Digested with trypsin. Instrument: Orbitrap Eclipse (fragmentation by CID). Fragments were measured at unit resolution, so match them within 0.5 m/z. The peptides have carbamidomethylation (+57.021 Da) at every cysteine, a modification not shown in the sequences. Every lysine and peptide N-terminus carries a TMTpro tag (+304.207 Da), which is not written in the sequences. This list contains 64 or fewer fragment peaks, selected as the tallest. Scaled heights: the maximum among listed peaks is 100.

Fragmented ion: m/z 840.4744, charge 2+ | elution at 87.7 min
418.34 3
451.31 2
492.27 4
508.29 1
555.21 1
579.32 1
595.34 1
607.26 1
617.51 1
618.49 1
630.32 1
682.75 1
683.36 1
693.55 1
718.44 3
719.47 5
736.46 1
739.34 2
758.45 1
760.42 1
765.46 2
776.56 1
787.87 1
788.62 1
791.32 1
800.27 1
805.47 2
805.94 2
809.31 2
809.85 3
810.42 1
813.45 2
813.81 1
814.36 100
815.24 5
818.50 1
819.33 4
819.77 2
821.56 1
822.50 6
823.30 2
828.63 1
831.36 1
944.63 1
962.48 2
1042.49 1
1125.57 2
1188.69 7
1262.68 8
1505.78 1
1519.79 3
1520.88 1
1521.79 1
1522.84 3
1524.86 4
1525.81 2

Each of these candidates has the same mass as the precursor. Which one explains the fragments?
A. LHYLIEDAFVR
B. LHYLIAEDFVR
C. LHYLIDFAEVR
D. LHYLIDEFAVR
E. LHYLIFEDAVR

LHYLIEDAFVR, labeled A. Per candidate, the matched b and y ions number 14 for A, 12 for B, 10 for C, 12 for D and 10 for E.

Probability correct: 99%
Fragment assignments:
m/z 418.34: b1
m/z 492.27: y4
m/z 718.44: b3
m/z 719.47: y6-NH3
m/z 1125.57: y9
m/z 1188.69: b7
m/z 1262.68: y10